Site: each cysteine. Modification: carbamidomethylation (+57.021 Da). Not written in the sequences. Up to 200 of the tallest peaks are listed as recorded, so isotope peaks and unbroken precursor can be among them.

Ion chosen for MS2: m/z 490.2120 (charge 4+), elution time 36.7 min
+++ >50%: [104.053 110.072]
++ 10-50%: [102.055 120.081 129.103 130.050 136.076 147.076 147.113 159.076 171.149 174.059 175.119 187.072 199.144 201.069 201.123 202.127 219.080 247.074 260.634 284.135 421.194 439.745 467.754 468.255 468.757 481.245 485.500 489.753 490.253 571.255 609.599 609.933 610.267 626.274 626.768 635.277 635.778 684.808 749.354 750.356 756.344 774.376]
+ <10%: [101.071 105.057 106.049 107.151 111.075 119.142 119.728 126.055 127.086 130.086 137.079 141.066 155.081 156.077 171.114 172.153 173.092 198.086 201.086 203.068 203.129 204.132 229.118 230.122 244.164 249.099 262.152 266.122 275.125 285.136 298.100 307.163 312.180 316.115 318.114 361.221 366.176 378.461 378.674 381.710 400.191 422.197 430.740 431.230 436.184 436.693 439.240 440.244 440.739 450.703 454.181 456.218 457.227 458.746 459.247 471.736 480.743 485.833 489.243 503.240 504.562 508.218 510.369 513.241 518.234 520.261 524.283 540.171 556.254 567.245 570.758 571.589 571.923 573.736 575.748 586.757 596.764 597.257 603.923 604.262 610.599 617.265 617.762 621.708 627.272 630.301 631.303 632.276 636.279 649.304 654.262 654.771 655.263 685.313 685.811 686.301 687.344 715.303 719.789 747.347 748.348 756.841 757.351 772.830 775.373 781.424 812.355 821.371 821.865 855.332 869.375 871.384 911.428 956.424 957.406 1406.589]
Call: MDAEFRHDSGYEVHHQ (confident, 99%)
PTMs: none
Theoretical neutral mass: 1956.8173 Da
Precursor error: +0.8 ppm
Share of listed intensity explained: 47%
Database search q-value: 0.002
Cleavage: one end was not made by the enzyme
Order not fixed by the main ion series: F5-D8, S9-G10
Fragment assignments: Imm-Q at 101.07 | Imm-E at 102.06 | Imm-M at 104.05 | Imm-M iso1 at 105.06 | Imm-H at 110.07 | Imm-H iso1 at 111.08 | Imm-F at 120.08 | y1-NH3 at 130.05 | Imm-Y at 136.08 | Imm-Y iso1 at 137.08 | y1 at 147.08 | DA-CO internal at 159.08 | AE-CO internal at 173.09 | DA internal at 187.07 | AE internal at 201.09 | EV-CO internal at 201.12 | DS internal at 203.07 | a2 at 219.08 | EV internal at 229.12 | EV internal iso1 at 230.12 | b2 at 247.07 | y4^2+ at 260.63 | y2-H2O at 266.12 | HH internal at 275.13 | y2 at 284.14 | y2 iso1 at 285.14 | DAE-H2O internal at 298.10 | DAE internal at 316.12 | b3 at 318.11 | EVH internal at 366.18 | y3 at 421.19 | y3 iso1 at 422.20 | y4-NH3 at 503.24 | y12^3+ at 504.56 | y4 at 520.26 | y14^3+ at 571.26 | y14^3+ iso1 at 571.59 | y14^3+ iso2 at 571.92 | b10^2+ at 573.74 | y15^3+ at 609.60 | y15^3+ iso1 at 609.93 | y15^3+ iso2 at 610.27 | y15^3+ iso3 at 610.60 | y5-NH3 at 632.28 | y5 at 649.30 | b12^2+ at 719.79 | y12^2+ at 756.34 | y12^2+ iso1 at 756.84 | y8 at 956.42

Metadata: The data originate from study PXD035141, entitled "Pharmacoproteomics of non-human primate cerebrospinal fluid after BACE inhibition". Sample organism: Macaca mulatta. Sample details: material: cerebrospinal fluid. Proteins were cut into peptides with trypsin. Instrument: Q Exactive, HCD.